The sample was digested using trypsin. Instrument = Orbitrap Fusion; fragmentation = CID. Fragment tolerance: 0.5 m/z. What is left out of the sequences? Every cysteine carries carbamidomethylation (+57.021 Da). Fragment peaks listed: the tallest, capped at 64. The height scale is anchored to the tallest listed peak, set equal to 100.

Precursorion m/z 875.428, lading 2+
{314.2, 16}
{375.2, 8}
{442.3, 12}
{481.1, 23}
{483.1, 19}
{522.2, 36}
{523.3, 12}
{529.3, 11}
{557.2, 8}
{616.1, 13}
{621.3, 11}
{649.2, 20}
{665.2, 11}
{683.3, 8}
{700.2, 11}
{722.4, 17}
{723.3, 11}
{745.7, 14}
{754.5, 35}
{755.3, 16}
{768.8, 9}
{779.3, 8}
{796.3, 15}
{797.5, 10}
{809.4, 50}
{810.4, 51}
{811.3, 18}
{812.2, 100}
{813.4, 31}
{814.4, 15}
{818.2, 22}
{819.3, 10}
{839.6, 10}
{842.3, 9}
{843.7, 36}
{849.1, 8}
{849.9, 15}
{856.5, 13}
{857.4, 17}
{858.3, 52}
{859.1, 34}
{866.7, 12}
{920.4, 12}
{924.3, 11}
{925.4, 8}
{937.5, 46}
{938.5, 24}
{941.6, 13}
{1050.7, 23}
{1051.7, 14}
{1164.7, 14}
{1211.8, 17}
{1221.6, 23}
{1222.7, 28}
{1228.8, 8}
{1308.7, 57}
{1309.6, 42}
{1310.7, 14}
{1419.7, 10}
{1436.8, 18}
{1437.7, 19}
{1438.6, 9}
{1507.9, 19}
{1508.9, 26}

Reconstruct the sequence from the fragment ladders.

Charge 2+ and m/z 875.428 put the neutral mass of the precursor at 1748.841 Da.

The y-ion series, read from the C-terminus, with a start of 19.018 (water plus a proton):
y? 375.2: +356.2 = a gap, left open
y? 522.2: +147.0 = tentatively F, or M(+15.99)
y? 621.3: +99.1 = V
y? 722.4: +101.1 = T
y? 809.4: +87.0 = S
y? 937.5: +128.1 = K/Q
y? 1050.7: +113.2 = L/I
y? 1164.7: +114.0 = N
y? 1221.6: +56.9 = G
y? 1308.7: +87.1 = S
y? 1436.8: +128.1 = K/Q
y? 1507.9: +71.1 = A
Going from the last y ion to the whole peptide (MH+): 241.9 = a gap that could be E + L/I, or K/Q + N

Reading from the N-terminal end, the b series starts at a proton (1.007):
b? 314.2: +313.2 = a gap, left open
b? 442.3: +128.1 = K/Q
b? 529.3: +87.0 = S
b? 700.2: +170.9 = a gap that could be G + N
b? 941.6: +241.4 = a gap that could be K/Q + L/I
b? 1228.8: +287.2 = a gap that could be M + R, or T + W

Combined: [241.9 Da]A(K/Q)SGNL(K/Q)STV[147.0 Da][356.2 Da]. These steps give only the mass of each gap. L = Leu or Ile.

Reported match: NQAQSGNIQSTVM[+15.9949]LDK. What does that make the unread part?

NQ accounts for the 241.9 gap (calc. 242.102).
M[+15.9949] accounts for the 147.0 gap (calc. 147.035).
LDK accounts for the 356.2 gap (calc. 356.206).
Calculated mass 1748.836 Da; observed 1748.841 Da.

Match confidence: 99%
Peak labels: 314.2: b3, 375.2: y3, 442.3: b4, 522.2: y4, 523.3: y4 M+1, 529.3: b5, 621.3: y5, 683.3: b7-NH3, 700.2: b7, 722.4: y6, 754.5: y14²⁺, 796.3: b8-NH3, 809.4: y7, 866.7: prec-H2O²⁺, 920.4: y8-NH3, 937.5: y8, 938.5: y8 M+1, 941.6: b9, 1050.7: y9, 1051.7: y9 M+1, 1164.7: y10, 1221.6: y11, 1228.8: b12, 1308.7: y12, 1309.6: y12 M+1, 1419.7: y13-NH3, 1436.8: y13, 1437.7: y13 M+1, 1507.9: y14